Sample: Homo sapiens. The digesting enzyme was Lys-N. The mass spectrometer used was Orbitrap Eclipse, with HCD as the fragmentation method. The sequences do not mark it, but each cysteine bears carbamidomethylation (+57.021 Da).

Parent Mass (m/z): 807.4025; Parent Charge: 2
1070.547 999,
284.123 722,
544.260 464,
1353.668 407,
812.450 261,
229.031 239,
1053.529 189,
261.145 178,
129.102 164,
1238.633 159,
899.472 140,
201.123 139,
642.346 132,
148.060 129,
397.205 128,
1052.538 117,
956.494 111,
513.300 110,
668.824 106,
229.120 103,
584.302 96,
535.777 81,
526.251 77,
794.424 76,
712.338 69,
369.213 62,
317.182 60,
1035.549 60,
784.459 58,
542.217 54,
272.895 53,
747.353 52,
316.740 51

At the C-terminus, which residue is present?
E, that is, glutamate.

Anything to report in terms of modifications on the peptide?
None to report.

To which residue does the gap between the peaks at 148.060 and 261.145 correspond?
Measured gap 113.085 versus residue mass 113.084: a match to leucine or isoleucine (L/I).

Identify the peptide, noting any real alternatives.
KTSPVEGLSGNPADLE
Assignment confidence: 99%

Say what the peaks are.
148.06 y1
201.12 internal LS
229.12 internal VE
261.15 y2
284.12 internal PAD
317.18 b3
397.21 b4-NH3
513.30 b5
526.25 y5-H2O
535.78 b11++
544.26 y5
584.30 b12++
642.35 b6
668.82 b14-NH3++
784.46 a8
812.45 b8
899.47 b9
956.49 b10
1052.54 b11-H2O
1053.53 b11-NH3
1070.55 b11
1238.63 b13
1353.67 b14

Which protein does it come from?
Plasma membrane calcium-transporting ATPase 4 (ATP2B4, P23634), residues 59 to 74.